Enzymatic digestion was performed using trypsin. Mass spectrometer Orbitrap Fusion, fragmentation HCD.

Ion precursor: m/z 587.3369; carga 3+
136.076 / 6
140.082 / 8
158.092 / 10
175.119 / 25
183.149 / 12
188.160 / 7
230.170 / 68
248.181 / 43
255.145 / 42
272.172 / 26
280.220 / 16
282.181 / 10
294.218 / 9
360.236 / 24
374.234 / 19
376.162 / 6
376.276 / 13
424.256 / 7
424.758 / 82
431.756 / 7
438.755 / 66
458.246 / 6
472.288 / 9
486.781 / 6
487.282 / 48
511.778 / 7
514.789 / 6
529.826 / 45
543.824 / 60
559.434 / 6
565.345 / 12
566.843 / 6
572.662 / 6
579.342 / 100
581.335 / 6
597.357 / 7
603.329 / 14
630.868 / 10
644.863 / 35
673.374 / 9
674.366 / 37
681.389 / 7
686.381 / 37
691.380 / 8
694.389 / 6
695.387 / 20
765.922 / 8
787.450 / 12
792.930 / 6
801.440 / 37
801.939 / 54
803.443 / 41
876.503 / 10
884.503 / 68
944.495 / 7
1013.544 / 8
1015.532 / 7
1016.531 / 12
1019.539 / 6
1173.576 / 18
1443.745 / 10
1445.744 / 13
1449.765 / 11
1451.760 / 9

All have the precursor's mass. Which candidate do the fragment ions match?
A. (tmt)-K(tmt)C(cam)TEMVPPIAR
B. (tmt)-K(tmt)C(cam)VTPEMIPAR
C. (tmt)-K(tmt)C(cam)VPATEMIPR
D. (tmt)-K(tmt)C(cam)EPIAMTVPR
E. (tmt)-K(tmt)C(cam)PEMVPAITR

It is D, (tmt)-K(tmt)C(cam)EPIAMTVPR.

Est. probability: 0.99
Explained peaks:
* 579.342 = b6++
* 230.170 = tag ion
* 884.503 = y8
* 438.755 = b3++
* 543.824 = b5++
* 487.282 = b4++
* 255.145 = y2-NH3
* 674.366 = y6
* 686.381 = b8-H2O++
* 644.863 = b7++
* 272.172 = y2
* 175.119 = y1
* 695.387 = b8++
* 374.234 = b2++
* 1173.576 = y10
* 603.329 = y5
* 787.450 = y7
* 282.181 = int(PIA)
* 158.092 = y1-NH3
* 876.503 = b3
* 472.288 = y4
* 294.218 = b1++
* 1013.544 = y9
* 559.434 = a1
* 581.335 = parent-H2O+++